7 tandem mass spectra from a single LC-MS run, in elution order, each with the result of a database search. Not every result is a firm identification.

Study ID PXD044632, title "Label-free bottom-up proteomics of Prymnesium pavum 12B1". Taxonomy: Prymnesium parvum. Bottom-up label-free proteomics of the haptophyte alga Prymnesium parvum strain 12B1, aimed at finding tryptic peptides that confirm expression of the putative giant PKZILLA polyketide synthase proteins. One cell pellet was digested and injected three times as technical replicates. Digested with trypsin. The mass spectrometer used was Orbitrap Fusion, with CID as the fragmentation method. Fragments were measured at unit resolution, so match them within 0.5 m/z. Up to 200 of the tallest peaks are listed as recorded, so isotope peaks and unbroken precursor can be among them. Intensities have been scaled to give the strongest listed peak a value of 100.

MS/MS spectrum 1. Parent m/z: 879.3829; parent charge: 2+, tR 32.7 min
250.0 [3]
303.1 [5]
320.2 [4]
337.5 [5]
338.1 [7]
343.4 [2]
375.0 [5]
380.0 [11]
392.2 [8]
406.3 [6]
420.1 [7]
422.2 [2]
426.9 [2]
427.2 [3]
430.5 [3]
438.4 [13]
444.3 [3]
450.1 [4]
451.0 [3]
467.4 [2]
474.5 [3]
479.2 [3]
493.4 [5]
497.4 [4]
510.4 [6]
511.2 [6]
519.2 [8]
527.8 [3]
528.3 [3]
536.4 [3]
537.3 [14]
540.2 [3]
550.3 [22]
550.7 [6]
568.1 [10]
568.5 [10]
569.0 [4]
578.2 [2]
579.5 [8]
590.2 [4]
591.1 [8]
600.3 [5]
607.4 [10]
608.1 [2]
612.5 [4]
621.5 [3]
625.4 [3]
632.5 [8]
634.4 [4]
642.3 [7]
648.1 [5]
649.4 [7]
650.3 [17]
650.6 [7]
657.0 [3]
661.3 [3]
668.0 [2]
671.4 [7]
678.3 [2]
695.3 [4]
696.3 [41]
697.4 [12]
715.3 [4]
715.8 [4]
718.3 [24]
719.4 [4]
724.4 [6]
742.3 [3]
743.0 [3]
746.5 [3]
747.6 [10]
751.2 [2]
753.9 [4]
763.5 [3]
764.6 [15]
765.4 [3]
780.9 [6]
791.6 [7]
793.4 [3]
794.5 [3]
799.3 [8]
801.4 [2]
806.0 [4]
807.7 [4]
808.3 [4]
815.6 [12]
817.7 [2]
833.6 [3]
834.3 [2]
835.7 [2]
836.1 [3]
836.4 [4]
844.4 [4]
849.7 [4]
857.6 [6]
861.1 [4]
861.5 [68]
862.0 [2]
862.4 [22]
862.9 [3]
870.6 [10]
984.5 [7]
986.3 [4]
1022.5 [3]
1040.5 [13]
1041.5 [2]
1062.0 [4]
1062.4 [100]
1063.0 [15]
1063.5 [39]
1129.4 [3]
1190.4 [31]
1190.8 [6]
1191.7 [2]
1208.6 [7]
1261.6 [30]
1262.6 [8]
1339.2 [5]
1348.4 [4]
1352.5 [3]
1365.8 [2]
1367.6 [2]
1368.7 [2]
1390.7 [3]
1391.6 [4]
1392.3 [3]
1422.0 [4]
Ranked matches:
  ADAPAAAQPSC(+57.02)PASAGC(+57.02)R | probable, 90%
Elemental formula: C69H112N24O26S2 | Calculated monoisotopic mass: 1756.7621 Da | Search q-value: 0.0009 | Species: Prymnesium parvum | Neutral mass: 1756.751 Da
Ion assignments: y3+ (392.2), b6-H2O+ (479.2), y5+ or b7-H2O+ (550.3), b7+ (568.1), b8-H2O+ (678.3), b8+ (696.3), b8+ isotope (697.4), y7+ (718.3), y7+ isotope (719.4), b9+ (793.4), p-H2O++ (870.6), b11-H2O+ (1022.5), b11+ (1040.5), b11+ isotope (1041.5), y10+ (1062.4), y11+ (1190.4), b13+ (1208.6), y12+ (1261.6), y12+ isotope (1262.6)

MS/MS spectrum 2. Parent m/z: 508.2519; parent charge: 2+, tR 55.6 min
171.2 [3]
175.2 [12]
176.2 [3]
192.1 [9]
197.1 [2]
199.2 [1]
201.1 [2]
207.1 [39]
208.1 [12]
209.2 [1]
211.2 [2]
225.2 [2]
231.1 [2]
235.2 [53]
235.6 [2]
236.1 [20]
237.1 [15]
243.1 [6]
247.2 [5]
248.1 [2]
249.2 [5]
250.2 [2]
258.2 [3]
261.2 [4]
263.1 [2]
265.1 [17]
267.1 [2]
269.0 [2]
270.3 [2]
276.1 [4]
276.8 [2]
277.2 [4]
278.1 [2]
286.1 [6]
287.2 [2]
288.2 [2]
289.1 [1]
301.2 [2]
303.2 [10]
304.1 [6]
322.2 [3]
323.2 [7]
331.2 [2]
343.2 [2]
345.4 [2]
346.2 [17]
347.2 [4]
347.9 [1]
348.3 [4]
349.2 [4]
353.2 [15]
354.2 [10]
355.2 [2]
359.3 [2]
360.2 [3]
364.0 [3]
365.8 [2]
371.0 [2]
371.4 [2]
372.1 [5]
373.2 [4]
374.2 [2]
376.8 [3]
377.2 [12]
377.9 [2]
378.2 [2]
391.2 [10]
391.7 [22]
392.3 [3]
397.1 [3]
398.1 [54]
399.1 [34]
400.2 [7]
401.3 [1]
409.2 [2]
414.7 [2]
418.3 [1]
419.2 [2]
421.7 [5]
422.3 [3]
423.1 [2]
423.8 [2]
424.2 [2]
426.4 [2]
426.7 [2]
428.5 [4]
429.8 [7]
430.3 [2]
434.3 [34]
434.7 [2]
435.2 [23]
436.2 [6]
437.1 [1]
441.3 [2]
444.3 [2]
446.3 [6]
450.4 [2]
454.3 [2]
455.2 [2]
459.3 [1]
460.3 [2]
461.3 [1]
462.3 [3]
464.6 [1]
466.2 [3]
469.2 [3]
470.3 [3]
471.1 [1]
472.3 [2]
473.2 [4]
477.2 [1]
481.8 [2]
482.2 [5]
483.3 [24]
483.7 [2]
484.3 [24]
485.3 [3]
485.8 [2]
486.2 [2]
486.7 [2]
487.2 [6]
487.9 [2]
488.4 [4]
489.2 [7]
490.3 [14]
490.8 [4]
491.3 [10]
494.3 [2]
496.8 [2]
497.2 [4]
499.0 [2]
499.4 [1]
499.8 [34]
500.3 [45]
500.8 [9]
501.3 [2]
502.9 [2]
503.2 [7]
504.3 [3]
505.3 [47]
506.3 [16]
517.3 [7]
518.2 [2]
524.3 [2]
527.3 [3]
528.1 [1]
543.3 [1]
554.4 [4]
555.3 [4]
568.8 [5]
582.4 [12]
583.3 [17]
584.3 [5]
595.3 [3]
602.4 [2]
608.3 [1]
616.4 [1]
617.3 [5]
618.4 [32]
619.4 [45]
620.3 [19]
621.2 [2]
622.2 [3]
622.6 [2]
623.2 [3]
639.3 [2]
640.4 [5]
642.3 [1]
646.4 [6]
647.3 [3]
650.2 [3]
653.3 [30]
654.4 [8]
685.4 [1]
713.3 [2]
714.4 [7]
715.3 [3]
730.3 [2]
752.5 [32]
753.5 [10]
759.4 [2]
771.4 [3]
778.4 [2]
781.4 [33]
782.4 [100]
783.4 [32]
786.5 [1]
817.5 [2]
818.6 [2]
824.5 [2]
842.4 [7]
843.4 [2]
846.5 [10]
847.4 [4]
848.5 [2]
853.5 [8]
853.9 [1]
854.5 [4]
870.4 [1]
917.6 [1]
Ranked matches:
  YAYIAMQR | secure, 99%
Elemental formula: C46H70N12O12S | Calculated monoisotopic mass: 1014.4957 Da | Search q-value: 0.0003 | Species: Prymnesium parvum | Neutral mass: 1014.489 Da
Ion assignments: y1+ (175.2), a2+ (207.1), b2+ (235.2), y2-NH3+ (286.1), y2+ (303.2), y6++ (391.2), b3+ (398.1), y3+ (434.3), a4+ (483.3), y4+ (505.3), y4+ isotope (506.3), b5+ (582.4), y5+ (618.4), b6+ (713.3), y6+ (781.4)

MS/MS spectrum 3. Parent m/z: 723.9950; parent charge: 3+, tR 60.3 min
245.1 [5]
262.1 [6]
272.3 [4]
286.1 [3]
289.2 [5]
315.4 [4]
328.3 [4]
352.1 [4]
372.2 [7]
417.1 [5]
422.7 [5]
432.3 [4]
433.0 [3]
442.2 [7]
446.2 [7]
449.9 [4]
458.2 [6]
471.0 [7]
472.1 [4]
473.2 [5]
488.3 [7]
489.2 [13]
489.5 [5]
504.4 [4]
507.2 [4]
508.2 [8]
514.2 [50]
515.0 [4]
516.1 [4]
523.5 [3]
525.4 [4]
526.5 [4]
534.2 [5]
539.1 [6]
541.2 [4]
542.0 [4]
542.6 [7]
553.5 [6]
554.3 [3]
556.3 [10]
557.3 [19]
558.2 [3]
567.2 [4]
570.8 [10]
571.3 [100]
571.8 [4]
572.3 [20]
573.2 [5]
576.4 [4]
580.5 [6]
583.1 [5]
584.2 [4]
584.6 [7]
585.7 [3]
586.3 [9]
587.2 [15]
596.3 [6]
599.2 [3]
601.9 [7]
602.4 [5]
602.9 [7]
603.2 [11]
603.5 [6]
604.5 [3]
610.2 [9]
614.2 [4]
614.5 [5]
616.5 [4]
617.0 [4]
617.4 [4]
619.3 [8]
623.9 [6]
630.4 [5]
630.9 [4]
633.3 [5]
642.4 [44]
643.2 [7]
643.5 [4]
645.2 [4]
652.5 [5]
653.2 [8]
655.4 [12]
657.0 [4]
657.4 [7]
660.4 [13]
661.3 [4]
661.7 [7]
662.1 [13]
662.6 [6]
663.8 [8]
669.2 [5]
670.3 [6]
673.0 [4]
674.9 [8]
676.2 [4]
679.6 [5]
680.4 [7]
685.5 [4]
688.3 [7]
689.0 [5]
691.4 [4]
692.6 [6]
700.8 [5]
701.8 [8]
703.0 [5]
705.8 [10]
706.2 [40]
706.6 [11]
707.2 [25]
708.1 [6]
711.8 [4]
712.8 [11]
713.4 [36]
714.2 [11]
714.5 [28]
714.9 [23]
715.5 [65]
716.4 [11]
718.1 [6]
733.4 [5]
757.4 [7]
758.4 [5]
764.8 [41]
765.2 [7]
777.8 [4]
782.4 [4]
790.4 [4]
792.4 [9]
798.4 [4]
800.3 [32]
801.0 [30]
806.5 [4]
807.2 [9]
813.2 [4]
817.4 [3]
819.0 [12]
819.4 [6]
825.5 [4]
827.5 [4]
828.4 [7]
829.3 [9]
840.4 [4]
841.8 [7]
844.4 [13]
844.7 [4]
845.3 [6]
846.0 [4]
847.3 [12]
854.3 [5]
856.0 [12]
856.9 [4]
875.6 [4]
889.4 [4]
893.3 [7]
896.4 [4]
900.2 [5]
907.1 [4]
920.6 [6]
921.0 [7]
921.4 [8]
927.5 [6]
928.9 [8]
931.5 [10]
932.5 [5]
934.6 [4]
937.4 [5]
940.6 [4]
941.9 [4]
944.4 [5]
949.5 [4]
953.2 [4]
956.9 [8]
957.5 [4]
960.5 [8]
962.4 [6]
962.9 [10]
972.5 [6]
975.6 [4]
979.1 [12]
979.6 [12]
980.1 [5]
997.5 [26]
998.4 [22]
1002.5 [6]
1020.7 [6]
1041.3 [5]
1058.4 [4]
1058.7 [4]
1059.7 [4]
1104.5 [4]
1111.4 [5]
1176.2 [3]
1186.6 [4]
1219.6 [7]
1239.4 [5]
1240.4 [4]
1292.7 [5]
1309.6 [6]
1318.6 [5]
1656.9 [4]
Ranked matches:
  IAAGEDPEDVNQSMAAGPGANR | secure, 99%
Elemental formula: C87H140N28O35S | Calculated monoisotopic mass: 2168.9757 Da | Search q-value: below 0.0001 | Species: Prymnesium parvum | Neutral mass: 2168.963 Da
Ion assignments: y2+ (289.2), b5+ (442.2), y5+ (514.2), b11++ (556.3), b6+ (557.3), b6+ isotope (558.2), y6+ (571.3), y12++ (587.2), y7+ (642.4), y8+ (713.4), b15++ (764.8), b16++ (800.3), y16++ (807.2), b17++ (829.3), y9+ (844.4), y17-H2O++ (856.0), y10+ (931.5), y10+ isotope (932.5), b10+ (997.5), b11+ (1111.4)

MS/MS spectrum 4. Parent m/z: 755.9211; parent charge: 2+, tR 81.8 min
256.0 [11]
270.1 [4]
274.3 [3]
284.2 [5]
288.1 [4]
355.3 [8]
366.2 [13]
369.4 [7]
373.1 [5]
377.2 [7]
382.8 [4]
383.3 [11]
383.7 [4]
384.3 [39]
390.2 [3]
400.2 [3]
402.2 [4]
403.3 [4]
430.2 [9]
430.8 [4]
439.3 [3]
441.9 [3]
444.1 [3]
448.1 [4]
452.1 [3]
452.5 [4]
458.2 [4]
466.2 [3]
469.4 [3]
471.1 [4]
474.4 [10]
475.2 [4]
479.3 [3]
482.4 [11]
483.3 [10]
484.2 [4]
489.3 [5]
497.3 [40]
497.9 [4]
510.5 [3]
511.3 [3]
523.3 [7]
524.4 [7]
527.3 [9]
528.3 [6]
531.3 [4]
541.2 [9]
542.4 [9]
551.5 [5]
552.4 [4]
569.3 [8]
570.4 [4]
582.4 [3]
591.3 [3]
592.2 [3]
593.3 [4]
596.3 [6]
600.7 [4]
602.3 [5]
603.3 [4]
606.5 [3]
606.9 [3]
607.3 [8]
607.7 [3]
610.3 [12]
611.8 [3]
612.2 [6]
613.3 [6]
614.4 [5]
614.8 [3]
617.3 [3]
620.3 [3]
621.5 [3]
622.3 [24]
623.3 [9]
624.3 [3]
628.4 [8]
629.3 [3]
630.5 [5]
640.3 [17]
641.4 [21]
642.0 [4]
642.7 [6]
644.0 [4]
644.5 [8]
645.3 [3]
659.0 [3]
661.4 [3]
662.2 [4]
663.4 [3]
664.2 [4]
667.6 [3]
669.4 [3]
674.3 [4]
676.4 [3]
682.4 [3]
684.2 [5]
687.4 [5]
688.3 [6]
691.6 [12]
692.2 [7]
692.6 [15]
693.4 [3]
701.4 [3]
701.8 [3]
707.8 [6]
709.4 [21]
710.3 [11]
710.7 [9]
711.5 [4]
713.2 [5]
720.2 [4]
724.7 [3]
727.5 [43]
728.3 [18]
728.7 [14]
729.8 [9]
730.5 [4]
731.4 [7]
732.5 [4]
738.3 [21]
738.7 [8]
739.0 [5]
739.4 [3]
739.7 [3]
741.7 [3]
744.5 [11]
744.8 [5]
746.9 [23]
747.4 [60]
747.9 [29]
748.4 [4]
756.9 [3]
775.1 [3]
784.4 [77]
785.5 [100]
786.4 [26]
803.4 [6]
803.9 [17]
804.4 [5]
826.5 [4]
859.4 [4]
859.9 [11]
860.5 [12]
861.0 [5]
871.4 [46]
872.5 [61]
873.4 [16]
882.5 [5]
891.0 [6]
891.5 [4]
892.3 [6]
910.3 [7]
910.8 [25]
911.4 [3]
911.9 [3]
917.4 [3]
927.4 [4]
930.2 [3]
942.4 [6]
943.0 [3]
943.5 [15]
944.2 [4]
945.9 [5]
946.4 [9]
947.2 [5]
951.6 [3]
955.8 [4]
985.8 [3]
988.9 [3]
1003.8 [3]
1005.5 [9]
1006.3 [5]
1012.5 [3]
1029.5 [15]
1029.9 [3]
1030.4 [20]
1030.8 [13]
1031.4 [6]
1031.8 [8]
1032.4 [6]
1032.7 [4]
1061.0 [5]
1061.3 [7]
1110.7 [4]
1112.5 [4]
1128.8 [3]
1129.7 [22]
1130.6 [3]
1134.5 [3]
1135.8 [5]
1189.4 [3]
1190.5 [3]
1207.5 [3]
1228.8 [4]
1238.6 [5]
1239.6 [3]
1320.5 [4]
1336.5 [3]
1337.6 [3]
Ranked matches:
  IAVVVSASPGPMGGLR | secure, 99%
Elemental formula: C66H115N19O19S | Calculated monoisotopic mass: 1509.8337 Da | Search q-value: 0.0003 | Species: Prymnesium parvum | Neutral mass: 1509.828 Da
Ion assignments: b3+ (284.2), y2+ (288.1), a4+ (355.3), b4+ (383.3), y4-H2O+ (384.3), y4+ (402.2), b5+ (482.4), b6+ (569.3), b7-H2O+ (622.3), b7-H2O+ isotope (623.3), b7+ (640.3), y7+ (687.4), b8-H2O+ (709.4), b8-H2O+ isotope (710.3), b8+ (727.5), p-H2O++ (746.9), y8+ (784.4), y9+ (871.4), y10+ (942.4), y11+ (1029.5)

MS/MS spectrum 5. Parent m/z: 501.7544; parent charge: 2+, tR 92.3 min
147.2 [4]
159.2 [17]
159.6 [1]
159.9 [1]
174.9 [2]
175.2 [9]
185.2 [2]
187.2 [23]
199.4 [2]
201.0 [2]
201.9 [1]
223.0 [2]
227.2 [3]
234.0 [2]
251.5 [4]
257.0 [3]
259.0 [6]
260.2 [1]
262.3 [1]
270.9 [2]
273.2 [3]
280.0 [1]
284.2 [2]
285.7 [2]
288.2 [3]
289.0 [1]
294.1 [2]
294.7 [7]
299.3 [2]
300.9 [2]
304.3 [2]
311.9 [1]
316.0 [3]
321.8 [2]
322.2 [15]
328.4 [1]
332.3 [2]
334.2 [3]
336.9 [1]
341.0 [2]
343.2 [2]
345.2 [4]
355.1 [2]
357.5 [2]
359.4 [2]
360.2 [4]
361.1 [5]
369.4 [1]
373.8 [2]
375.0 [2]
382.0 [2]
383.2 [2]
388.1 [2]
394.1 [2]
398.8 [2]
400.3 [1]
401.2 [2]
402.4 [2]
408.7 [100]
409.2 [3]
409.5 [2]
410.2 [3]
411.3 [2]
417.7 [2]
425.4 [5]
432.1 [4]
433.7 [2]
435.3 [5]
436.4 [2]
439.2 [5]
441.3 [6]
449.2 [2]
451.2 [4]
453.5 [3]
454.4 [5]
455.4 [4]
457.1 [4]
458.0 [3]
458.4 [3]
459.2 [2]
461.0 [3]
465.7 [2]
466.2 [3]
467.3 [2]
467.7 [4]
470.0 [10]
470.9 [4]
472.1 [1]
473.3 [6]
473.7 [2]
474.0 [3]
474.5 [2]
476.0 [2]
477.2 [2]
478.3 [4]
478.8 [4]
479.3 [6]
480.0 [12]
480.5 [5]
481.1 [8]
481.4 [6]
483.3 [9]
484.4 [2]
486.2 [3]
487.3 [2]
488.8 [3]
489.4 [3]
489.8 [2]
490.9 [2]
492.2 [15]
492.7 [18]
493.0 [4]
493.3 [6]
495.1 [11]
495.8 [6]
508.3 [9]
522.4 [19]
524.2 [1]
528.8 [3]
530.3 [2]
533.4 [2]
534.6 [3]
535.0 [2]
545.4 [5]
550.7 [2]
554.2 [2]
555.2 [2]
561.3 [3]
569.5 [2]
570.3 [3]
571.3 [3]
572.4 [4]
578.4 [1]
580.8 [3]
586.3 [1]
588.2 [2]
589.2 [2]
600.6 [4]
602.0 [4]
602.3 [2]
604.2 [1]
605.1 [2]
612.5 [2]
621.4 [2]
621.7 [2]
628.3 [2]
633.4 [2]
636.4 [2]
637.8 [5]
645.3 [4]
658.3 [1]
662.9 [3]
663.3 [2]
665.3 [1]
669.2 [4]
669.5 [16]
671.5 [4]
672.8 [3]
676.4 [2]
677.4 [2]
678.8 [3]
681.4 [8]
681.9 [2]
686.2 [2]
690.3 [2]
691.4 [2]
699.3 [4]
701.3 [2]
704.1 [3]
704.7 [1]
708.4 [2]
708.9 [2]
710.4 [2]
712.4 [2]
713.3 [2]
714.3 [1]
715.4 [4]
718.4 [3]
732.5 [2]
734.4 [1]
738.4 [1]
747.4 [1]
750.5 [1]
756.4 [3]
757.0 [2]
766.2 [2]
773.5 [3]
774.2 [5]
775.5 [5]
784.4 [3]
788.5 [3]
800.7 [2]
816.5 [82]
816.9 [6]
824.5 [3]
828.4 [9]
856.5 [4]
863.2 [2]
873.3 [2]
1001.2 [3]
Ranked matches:
  SVFM(+15.99)SLFR | secure, 99%
Elemental formula: C46H71N11O12S | Calculated monoisotopic mass: 1001.5004 Da | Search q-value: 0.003 | Species: Prymnesium parvum | Neutral mass: 1001.494 Da
Ion assignments: a2+ (159.2), y1+ (175.2), b2+ (187.2), y2+ (322.2), b3+ (334.2), y6++ (408.7), y3+ (435.3), y3+ isotope (436.4), p-H2O++ (492.7), y4+ (522.4), b6-H2O+ (663.3), y5+ (669.5), b6+ (681.4), y6+ (816.5), b7+ (828.4)

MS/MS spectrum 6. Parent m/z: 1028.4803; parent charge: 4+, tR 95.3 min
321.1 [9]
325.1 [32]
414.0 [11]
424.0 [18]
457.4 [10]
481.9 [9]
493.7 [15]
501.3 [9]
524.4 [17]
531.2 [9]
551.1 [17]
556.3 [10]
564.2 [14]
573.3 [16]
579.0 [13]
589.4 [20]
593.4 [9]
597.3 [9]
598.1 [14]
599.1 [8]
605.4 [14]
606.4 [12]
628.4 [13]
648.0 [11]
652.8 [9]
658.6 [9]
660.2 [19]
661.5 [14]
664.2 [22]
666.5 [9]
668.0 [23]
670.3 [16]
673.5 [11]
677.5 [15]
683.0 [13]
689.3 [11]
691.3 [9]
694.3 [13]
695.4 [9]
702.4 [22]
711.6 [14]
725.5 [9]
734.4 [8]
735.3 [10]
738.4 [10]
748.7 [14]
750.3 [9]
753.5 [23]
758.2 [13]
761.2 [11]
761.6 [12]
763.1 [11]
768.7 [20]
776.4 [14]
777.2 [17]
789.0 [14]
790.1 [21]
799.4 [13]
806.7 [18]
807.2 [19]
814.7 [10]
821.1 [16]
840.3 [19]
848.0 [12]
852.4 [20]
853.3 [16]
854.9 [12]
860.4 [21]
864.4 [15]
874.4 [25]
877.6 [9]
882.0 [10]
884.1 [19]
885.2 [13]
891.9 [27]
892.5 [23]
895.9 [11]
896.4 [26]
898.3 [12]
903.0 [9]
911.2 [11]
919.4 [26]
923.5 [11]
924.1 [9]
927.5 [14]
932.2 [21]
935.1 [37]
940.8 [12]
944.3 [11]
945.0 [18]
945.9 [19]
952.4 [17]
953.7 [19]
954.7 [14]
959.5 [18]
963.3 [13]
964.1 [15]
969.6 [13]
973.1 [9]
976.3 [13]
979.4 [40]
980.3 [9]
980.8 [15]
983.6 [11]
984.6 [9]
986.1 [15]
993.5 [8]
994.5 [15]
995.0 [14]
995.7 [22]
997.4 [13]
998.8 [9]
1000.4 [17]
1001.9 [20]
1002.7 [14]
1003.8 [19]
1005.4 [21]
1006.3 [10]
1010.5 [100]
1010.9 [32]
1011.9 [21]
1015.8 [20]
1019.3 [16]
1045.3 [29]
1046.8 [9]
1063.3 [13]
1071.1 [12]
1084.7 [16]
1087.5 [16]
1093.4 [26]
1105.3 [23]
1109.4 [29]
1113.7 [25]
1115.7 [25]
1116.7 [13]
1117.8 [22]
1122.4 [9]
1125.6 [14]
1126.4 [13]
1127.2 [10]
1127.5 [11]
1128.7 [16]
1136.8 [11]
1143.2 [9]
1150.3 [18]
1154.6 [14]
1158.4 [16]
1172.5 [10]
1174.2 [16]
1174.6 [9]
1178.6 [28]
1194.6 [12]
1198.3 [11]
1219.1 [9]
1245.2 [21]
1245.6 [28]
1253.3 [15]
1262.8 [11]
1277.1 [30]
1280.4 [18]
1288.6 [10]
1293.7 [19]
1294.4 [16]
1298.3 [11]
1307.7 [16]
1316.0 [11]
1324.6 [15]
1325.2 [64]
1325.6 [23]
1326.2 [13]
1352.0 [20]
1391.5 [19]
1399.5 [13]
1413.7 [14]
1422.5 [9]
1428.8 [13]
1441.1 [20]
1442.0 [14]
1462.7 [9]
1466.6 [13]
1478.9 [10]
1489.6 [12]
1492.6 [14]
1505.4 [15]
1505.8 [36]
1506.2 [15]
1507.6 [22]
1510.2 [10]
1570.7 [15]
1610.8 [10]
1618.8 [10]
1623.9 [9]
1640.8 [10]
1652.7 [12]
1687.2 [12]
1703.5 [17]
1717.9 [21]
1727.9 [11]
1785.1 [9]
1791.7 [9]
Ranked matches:
  IGANLMAQTAGVSTM(+15.99)PWNGDGMTATLDKDGNVPQKDFDK | favoured, 65%
  IGANLM(+15.99)AQTAGVSTMPWNGDGMTATLDKDGNVPQKDFDK | outside chance, 25%
Species: Prymnesium parvum | Neutral mass: 4109.892 Da
Ion assignments, assuming the first: y4+ (524.4), b8+ (799.4), y7+ (877.6), b11-H2O+ (1010.5), y24++ (1325.2), b15+ (1462.7), y13+ (1505.8), y29++ (1570.7), y14+ (1618.8)

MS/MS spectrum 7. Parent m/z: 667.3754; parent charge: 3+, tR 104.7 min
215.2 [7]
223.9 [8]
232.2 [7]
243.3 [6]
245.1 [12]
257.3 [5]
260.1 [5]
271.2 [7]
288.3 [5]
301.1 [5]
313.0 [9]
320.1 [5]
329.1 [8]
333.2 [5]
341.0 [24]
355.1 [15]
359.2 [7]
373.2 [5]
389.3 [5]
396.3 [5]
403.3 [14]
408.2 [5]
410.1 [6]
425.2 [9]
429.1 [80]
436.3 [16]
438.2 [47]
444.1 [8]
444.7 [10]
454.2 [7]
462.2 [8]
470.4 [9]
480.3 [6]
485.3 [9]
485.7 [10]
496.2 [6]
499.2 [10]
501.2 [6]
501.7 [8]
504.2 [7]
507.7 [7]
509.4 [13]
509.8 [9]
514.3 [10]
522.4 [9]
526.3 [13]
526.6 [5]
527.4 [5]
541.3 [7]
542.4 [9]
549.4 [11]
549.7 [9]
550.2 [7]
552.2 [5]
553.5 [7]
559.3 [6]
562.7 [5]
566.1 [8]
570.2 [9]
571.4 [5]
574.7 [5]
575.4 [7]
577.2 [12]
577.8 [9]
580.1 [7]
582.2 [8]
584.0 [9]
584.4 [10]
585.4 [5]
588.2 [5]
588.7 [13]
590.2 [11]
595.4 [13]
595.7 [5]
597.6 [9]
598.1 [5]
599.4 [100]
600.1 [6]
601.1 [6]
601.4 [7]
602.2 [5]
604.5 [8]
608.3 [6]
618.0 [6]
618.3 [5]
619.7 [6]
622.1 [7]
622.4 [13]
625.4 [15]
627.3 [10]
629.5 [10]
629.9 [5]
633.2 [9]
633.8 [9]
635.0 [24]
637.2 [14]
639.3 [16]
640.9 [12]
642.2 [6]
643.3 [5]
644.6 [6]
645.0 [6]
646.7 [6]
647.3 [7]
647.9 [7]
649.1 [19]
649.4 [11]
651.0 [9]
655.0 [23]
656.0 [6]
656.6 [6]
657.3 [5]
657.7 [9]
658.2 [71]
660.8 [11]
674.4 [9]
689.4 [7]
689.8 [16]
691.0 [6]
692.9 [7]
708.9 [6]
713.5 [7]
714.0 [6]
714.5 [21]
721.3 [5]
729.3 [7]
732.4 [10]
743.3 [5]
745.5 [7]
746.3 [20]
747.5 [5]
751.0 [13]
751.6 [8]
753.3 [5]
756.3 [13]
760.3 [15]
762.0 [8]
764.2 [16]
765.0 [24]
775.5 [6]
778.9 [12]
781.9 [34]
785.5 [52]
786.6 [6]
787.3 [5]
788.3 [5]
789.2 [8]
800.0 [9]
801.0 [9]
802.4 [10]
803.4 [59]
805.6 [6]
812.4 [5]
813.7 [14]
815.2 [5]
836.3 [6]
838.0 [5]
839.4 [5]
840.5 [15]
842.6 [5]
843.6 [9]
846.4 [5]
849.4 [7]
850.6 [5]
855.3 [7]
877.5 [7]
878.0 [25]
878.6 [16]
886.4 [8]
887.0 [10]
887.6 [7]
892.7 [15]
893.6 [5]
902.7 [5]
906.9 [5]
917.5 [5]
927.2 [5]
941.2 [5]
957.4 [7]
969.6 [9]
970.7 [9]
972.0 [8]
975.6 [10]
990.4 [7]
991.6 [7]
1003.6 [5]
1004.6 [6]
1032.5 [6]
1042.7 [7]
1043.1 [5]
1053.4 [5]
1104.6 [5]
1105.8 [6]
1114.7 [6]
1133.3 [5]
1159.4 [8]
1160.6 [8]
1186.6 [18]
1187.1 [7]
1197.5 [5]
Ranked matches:
  EVGSVFLAPPPGGGLLAPPPK | probable, 90%
Elemental formula: C95H150N22O25 | Calculated monoisotopic mass: 1999.1142 Da | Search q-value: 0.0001 | Species: Prymnesium parvum | Neutral mass: 1999.104 Da
Ion assignments: y3+ (341.0), b4-H2O+ (355.1), b4+ (373.2), y4+ (438.2), b10++ (499.2), y5+ (509.4), y13++ (599.4), y6+ (622.4), y14++ (635.0), b15++ (689.8), b7+ (732.4), b16++ (746.3), y16++ (765.0), b17++ (781.9), b8-H2O+ (785.5), b8-H2O+ isotope (786.6), b8+ (803.4), y11+ (1003.6)